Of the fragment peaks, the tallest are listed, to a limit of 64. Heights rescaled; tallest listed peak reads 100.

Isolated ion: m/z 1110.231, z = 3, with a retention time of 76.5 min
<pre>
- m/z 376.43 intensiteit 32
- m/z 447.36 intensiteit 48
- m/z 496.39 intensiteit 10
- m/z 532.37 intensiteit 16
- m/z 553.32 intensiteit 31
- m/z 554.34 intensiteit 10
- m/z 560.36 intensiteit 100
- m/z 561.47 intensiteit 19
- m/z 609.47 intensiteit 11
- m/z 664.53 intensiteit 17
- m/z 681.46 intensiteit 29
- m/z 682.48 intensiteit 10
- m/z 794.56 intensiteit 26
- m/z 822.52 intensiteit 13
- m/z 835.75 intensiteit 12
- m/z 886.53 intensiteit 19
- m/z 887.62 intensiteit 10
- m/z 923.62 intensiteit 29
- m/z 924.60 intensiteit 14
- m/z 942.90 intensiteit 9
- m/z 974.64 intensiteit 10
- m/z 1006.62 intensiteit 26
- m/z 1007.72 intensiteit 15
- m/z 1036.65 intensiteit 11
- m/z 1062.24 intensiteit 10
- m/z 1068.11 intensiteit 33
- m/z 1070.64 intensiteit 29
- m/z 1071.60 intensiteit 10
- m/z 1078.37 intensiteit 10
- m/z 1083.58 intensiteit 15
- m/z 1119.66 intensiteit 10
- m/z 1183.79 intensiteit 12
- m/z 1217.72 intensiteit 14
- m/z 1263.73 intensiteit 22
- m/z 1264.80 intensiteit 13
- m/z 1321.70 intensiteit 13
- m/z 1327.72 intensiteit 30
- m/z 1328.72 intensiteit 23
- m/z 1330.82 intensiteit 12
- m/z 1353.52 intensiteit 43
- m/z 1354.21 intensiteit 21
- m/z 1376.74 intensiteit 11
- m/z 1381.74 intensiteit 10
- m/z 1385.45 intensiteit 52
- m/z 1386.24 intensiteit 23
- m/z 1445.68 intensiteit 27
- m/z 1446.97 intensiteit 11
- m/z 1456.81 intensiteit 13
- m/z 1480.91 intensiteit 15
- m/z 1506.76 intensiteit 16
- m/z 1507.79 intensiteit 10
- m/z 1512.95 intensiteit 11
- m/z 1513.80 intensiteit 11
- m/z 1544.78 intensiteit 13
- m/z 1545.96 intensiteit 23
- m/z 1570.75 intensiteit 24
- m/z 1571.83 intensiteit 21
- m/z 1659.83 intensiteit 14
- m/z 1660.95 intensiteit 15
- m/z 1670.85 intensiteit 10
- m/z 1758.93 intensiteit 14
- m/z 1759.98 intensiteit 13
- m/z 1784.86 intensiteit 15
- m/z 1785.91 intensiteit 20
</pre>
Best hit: (itraq8)-AALPGM(ox)LNELDVDVNEGSLM(ox)ELQGHIAR - 0.99
Modifications: an iTRAQ 8-plex tag on the N-terminus, oxidation on M6 and oxidation on M20
Cleavages seen: 19 of 27
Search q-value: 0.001
Measured neutral mass: 3327.671 Da
Ions assigned:
<pre>
- m/z 376.43 intensiteit 32 (b1)
- m/z 447.36 intensiteit 48 (b2)
- m/z 496.39 intensiteit 10 (y4)
- m/z 532.37 intensiteit 16 (a3)
- m/z 553.32 intensiteit 31 (y5)
- m/z 554.34 intensiteit 10 (y5 isotope)
- m/z 560.36 intensiteit 100 (b3)
- m/z 561.47 intensiteit 19 (b3 isotope)
- m/z 609.47 intensiteit 11 (?)
- m/z 664.53 intensiteit 17 (y12++ or y6-NH3)
- m/z 681.46 intensiteit 29 (y6)
- m/z 682.48 intensiteit 10 (y6 isotope)
- m/z 794.56 intensiteit 26 (y7)
- m/z 822.52 intensiteit 13 (?)
- m/z 835.75 intensiteit 12 (y15++)
- m/z 886.53 intensiteit 19 (?)
- m/z 887.62 intensiteit 10 (?)
- m/z 923.62 intensiteit 29 (y8)
- m/z 924.60 intensiteit 14 (y8 isotope)
- m/z 942.90 intensiteit 9 (y17++)
- m/z 974.64 intensiteit 10 (b7)
- m/z 1006.62 intensiteit 26 (?)
- m/z 1007.72 intensiteit 15 (?)
- m/z 1036.65 intensiteit 11 (?)
- m/z 1062.24 intensiteit 10 (?)
- m/z 1068.11 intensiteit 33 (?)
- m/z 1070.64 intensiteit 29 (y9)
- m/z 1071.60 intensiteit 10 (y9 isotope)
- m/z 1078.37 intensiteit 10 (?)
- m/z 1083.58 intensiteit 15 (?)
- m/z 1119.66 intensiteit 10 (?)
- m/z 1183.79 intensiteit 12 (y10)
- m/z 1217.72 intensiteit 14 (b9)
- m/z 1263.73 intensiteit 22 (?)
- m/z 1264.80 intensiteit 13 (?)
- m/z 1321.70 intensiteit 13 (?)
- m/z 1327.72 intensiteit 30 (y12)
- m/z 1328.72 intensiteit 23 (y12 isotope)
- m/z 1330.82 intensiteit 12 (b10)
- m/z 1353.52 intensiteit 43 (?)
- m/z 1354.21 intensiteit 21 (?)
- m/z 1376.74 intensiteit 11 (?)
- m/z 1381.74 intensiteit 10 (?)
- m/z 1385.45 intensiteit 52 (y25++)
- m/z 1386.24 intensiteit 23 (?)
- m/z 1445.68 intensiteit 27 (b11)
- m/z 1446.97 intensiteit 11 (?)
- m/z 1456.81 intensiteit 13 (y13)
- m/z 1480.91 intensiteit 15 (?)
- m/z 1506.76 intensiteit 16 (?)
- m/z 1507.79 intensiteit 10 (?)
- m/z 1512.95 intensiteit 11 (?)
- m/z 1513.80 intensiteit 11 (?)
- m/z 1544.78 intensiteit 13 (b12)
- m/z 1545.96 intensiteit 23 (?)
- m/z 1570.75 intensiteit 24 (y14)
- m/z 1571.83 intensiteit 21 (y14 isotope)
- m/z 1659.83 intensiteit 14 (b13)
- m/z 1660.95 intensiteit 15 (b13 isotope)
- m/z 1670.85 intensiteit 10 (?)
- m/z 1758.93 intensiteit 14 (b14)
- m/z 1759.98 intensiteit 13 (b14 isotope)
- m/z 1784.86 intensiteit 15 (y16)
- m/z 1785.91 intensiteit 20 (y16 isotope)
</pre>

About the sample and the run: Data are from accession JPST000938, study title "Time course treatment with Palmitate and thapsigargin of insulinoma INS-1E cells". The material is from Rattus rattus. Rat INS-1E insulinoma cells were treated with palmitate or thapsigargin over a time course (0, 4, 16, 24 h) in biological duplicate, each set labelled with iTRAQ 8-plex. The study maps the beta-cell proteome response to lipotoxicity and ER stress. Sample conditions: material: INS-1E insulinoma cells; strain: INS-1E. The sample was digested using trypsin. Acquisition details: instrument LTQ Orbitrap Velos, fragmentation CID. The fragment scans are low resolution (about ±0.5 m/z).